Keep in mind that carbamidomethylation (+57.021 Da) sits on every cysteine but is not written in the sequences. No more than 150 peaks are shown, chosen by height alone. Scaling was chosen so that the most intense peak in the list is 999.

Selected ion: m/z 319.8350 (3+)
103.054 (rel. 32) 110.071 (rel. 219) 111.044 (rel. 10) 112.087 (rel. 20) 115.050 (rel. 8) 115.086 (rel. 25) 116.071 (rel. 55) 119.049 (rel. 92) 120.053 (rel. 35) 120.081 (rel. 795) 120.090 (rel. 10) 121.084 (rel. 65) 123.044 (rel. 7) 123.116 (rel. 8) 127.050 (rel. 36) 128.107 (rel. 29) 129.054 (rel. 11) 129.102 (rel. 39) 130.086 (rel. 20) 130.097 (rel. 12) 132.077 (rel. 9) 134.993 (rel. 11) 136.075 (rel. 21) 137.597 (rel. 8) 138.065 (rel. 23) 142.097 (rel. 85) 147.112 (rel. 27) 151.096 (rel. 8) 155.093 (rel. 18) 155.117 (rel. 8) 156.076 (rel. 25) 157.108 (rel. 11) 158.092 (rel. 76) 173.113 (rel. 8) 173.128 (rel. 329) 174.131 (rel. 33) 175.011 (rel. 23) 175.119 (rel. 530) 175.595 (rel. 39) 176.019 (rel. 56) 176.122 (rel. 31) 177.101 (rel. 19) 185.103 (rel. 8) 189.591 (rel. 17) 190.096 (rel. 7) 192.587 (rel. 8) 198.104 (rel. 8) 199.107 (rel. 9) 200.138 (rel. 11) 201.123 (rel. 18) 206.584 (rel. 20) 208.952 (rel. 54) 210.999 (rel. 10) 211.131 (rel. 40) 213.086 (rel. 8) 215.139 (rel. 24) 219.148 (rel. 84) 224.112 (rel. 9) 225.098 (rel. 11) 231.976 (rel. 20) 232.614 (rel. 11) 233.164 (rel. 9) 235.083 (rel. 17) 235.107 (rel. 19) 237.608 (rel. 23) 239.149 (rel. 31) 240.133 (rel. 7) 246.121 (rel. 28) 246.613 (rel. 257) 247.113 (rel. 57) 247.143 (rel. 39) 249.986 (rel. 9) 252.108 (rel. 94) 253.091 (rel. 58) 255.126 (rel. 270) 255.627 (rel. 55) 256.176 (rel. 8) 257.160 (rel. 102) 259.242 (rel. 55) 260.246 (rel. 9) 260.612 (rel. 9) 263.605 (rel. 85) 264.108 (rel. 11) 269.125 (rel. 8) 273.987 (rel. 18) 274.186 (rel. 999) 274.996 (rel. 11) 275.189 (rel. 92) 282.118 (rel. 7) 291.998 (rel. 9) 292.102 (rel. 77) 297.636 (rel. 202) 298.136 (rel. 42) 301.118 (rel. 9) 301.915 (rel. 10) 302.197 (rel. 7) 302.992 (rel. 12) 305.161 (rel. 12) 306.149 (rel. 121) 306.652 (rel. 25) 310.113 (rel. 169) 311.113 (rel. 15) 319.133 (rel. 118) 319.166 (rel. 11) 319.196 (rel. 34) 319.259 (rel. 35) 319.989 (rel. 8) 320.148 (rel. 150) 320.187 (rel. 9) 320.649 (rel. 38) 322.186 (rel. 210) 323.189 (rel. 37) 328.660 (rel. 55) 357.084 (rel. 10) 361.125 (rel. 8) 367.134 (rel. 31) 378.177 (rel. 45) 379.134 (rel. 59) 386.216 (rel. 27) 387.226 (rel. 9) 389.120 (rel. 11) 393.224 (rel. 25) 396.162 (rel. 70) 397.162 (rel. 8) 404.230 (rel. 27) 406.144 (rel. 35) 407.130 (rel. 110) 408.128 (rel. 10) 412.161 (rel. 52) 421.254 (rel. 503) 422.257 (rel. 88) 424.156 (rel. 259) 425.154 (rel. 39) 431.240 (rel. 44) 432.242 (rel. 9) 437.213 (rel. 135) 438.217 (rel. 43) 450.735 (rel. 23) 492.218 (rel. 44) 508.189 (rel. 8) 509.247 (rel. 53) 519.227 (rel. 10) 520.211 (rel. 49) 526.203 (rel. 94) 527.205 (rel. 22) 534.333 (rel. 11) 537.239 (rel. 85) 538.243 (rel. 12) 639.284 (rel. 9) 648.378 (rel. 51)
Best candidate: GDHNLFVR, confident, 99%
PTMs: none | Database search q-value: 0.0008
Explained peaks: 110.071 is imm. H, 112.087 is imm. R-NH3, 120.081 is imm. F, 121.084 is imm. F M+1, 137.597 is y2^2, 157.108 is y1-H2O, 158.092 is y1-NH3, 175.119 is y1, 176.122 is y1 M+1, 211.131 is y3^2, 219.148 is internal FV-CO, 224.112 is internal HN-CO, 225.098 is internal DH-CO, 247.143 is internal FV, 252.108 is internal HN, 253.091 is internal DH, 256.176 is y2-H2O, 257.160 is y2-NH3, 260.612 is b5-NH3^2, 269.125 is b5^2, 274.186 is y2, 275.189 is y2 M+1, 282.118 is a3, 292.102 is b3-H2O, 310.113 is b3, 367.134 is internal DHN, 393.224 is y6^2, 396.162 is a4, 404.230 is y3-NH3, 406.144 is b4-H2O, 407.130 is b4-NH3, 421.254 is y3, 422.257 is y3 M+1, 424.156 is b4, 450.735 is y7^2, 509.247 is a5, 519.227 is b5-H2O, 520.211 is b5-NH3, 534.333 is y4, 537.239 is b5, 538.243 is b5 M+1, 648.378 is y5

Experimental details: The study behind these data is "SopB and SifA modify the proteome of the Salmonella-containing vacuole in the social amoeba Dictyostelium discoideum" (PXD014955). The study covers Dictyostelium discoideum and Salmonella enterica subsp. enterica serovar Typhimurium str. 14028S. Experimental condition: fraction: gel slice 5. Digestion protease: trypsin. How were the spectra acquired? On Q Exactive, using HCD.